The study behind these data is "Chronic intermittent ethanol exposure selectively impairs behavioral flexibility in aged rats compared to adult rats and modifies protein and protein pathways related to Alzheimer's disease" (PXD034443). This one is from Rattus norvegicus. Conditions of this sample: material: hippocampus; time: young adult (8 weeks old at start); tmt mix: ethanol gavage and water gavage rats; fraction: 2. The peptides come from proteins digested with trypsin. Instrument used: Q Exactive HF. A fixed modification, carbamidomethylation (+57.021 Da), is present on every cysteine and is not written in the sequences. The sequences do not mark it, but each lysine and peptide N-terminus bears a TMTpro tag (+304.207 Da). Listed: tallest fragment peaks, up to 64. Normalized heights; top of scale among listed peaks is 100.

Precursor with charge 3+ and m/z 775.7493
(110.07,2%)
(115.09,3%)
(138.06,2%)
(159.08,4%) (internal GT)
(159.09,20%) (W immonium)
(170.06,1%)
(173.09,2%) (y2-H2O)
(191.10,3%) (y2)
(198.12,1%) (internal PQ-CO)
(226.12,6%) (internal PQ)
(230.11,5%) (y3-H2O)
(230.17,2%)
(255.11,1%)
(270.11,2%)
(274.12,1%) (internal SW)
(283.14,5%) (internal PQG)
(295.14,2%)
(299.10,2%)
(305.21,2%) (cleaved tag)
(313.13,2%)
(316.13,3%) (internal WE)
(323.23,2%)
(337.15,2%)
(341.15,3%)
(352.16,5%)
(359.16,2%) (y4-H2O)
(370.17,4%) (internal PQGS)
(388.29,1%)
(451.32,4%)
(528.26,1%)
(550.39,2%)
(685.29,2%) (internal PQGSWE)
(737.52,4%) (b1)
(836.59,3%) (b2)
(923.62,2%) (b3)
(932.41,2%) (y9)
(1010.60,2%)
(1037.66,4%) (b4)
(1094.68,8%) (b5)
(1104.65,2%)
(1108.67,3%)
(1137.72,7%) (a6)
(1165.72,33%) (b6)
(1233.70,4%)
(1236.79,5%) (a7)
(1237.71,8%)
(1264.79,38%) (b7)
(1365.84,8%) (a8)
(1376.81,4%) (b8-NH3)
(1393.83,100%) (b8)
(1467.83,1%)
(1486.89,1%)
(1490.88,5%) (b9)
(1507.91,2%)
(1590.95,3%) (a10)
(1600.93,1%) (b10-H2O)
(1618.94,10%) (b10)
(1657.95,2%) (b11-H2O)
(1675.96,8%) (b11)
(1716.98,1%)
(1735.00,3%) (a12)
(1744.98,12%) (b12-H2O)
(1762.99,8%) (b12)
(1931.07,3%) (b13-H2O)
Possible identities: {"KVSNGAVEPQGSWEGTA": "secure"}
Theoretical neutral mass: 2324.2258 Da; Backbone bonds with an ion: 13 of 16; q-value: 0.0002; Protein's organism: Rattus norvegicus; Observed mass: 2324.226 Da; Residues the ladder does not order: W13-G15, T16-A17